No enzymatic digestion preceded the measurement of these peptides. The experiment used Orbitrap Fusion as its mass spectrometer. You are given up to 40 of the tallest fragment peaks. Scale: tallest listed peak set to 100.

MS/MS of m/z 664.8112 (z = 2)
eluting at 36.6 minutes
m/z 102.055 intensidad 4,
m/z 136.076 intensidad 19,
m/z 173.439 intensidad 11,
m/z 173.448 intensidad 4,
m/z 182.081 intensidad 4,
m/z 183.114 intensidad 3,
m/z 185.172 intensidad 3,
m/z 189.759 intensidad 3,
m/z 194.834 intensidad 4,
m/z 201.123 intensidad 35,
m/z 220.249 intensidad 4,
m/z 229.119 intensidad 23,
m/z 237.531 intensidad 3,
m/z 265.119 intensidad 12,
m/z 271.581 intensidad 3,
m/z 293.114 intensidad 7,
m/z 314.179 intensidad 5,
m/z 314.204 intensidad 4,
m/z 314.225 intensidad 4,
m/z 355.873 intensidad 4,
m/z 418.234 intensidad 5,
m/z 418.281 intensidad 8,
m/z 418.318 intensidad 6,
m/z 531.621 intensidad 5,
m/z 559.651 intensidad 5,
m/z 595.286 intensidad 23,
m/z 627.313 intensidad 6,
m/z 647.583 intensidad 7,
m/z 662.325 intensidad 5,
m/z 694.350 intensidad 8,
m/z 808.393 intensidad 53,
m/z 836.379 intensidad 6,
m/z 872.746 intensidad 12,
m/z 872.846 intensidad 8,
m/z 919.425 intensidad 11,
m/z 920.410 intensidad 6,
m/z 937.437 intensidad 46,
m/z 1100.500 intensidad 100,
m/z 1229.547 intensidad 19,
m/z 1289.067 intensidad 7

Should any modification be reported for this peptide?
Nope.

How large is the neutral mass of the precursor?
1327.608 Da, obtained as 2 × (m/z − 1.00728).

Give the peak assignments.
- imm(E), 102.055
- imm(Y), 136.076
- y1, 182.081
- a2, 201.123
- b2, 229.119
- y2-H2O, 293.114
- y4, 595.286
- y5, 694.350
- y6, 808.393
- y7-H2O, 919.425
- y7-NH3, 920.410
- y7, 937.437
- y8, 1100.500
- y9, 1229.547

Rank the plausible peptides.
VEYENVRQEY, probability 99%

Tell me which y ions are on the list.
y1, y4, y5, y6, y7, y8 and y9.

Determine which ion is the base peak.
At m/z 1100.500 the ion is y8, which denotes the last 8 residues (YENVRQEY), charge 1+.